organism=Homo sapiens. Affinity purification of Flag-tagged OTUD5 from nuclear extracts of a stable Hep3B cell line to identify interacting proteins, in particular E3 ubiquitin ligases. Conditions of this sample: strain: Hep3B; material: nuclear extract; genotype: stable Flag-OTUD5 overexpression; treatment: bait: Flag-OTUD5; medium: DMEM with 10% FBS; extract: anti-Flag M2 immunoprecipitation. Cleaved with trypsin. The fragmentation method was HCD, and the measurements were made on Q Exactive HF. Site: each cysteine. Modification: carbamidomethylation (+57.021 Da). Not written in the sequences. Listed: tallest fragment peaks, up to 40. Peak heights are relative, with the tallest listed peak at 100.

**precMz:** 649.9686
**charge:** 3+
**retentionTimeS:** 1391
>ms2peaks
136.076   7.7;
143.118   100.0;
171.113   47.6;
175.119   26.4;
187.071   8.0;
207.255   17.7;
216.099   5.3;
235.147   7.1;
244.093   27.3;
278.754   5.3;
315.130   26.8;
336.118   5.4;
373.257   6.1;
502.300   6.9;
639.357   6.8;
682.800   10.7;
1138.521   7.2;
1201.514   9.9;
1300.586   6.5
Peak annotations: 175.119 is y1 +R, 373.257 is y3 +VV, 502.300 is y4 +E, 639.357 is y5 +H, 1201.514 is y10, 682.800 is y11²⁺ +Y, 171.113 is b2 +AV, 1300.586 is y11-CH4SO, 143.118 is a2, 187.071 is internal AD, 216.099 is internal DQ-CO, 244.093 is internal DQ, 315.130 is internal ADQ, 336.118 is internal YGD, 136.076 is imm(Y)
Leading candidate: AVADQVYGDQDM(ox)HEVVR (prob. 0.90)
PTMs: oxidation on M12
Formula: C81H126N24O30S
Calculated mass: 1946.8792 Da
Share of listed intensity explained: 89%
Backbone bonds with an ion: 7 of 16
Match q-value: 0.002
Protein's organism: Homo sapiens
Order not fixed by the main ion series: A1-V2, A3-V6, G8-M12